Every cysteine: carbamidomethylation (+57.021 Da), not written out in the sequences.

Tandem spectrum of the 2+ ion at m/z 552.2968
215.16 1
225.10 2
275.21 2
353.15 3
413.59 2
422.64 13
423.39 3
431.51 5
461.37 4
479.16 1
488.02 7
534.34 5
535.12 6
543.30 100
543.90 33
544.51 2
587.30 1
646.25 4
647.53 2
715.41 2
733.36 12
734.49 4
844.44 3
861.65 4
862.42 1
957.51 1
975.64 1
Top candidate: ELQSGKWGAK
Confidence in the match: 99%
Modified residues: none
Elemental formula: C49H78N14O15
Theoretical neutral mass: 1102.5771 Da
Intensity explained: 72%
Bond coverage: 6 of 9
Source protein: Coagulation factor XIII A chain (F13a1, Q8BH61)
Position in protein: 125-134
Organism: Mus musculus
Annotated peaks:
* 275.21 = y_3
* 353.15 = b_3-H2O
* 422.64 = y_8-H2O²⁺ or y_8-NH3²⁺
* 431.51 = y_8²⁺
* 461.37 = y_4
* 488.02 = y_9²⁺
* 543.30 = precursor-H2O²⁺
* 646.25 = y_6
* 733.36 = y_7
* 734.49 = y_7 isotope
* 844.44 = y_8-NH3
* 861.65 = y_8

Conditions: Species of origin: Mus musculus. Sample details: run type: fraction series; material: bone marrow-derived macrophage conditioned medium; medium: serum-free medium; time: 24 hours culture; extract: SDS-PAGE gel slices, in-gel trypsin digest. Cleavage enzyme: trypsin. Acquired on LTQ Orbitrap. Low-resolution MS/MS; allow 0.5 m/z on fragment masses.